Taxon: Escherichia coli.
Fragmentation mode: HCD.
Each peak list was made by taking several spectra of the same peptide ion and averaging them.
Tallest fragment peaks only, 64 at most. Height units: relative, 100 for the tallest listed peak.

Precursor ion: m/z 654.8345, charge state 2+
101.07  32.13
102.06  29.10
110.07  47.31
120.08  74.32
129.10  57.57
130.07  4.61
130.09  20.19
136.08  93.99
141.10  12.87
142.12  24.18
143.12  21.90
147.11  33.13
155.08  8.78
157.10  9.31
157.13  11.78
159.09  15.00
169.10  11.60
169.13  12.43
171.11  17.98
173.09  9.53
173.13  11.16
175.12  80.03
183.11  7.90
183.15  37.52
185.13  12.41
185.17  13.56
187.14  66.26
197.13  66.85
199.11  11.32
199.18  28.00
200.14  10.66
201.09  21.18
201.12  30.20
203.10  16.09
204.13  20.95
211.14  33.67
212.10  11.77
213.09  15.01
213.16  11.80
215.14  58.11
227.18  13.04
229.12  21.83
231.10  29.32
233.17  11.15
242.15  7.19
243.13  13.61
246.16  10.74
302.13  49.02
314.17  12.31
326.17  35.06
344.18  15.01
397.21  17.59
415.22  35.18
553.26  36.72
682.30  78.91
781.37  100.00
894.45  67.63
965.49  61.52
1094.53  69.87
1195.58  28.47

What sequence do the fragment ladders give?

Precursor at m/z 654.8345 and 2+, hence neutral mass 1307.654 Da.

y ions read from the C-terminal end; the starting point is water plus a proton (19.018):
y1 175.12: +156.10 = R
y2 246.16: +71.04 = A
y ion 553.26: +307.10 = residues left unassigned
y ion 682.30: +129.04 = E
y ion 781.37: +99.07 = V
y ion 894.45: +113.08 = L/I
y ion 965.49: +71.04 = A
y ion 1094.53: +129.04 = E
y ion 1195.58: +101.05 = T
From the final y ion to the whole peptide (MH+): 113.08 = L/I

b series, N-terminal residue first, counted from a proton (1.007):
b2 215.14: +214.13 = a gap that fits L/I + T (order open)
b3 344.18: +129.04 = E
b4 415.22: +71.04 = A

So far the sequence reads LTEALVE{307.10}AR, with masses in place of the unread parts. I and L are not distinguished.

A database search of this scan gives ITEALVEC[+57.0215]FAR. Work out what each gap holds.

307.10 = C[+57.0215]F (calculated 307.099)
Whole peptide: calculated 1307.654 Da, measured 1307.654.

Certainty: very high, 99%
Annotated peaks:
175.12 → y1
246.16 → y2
553.26 → y4
682.30 → y5
781.37 → y6
894.45 → y7
965.49 → y8
1094.53 → y9
1195.58 → y10
215.14 → b2
344.18 → b3
415.22 → b4
197.13 → b2-H2O
326.17 → b3-H2O
397.21 → b4-H2O
187.14 → a2
157.13 → int AL-CO
173.09 → int EA-CO
185.13 → int AL
185.17 → int LV-CO
201.09 → int EA
201.12 → int VE-CO
203.10 → int TE-CO
213.09 → int TE-H2O
213.16 → int LV
229.12 → int VE
231.10 → int TE
302.13 → int TEA
314.17 → int EAL
102.06 → immonium E
120.08 → immonium F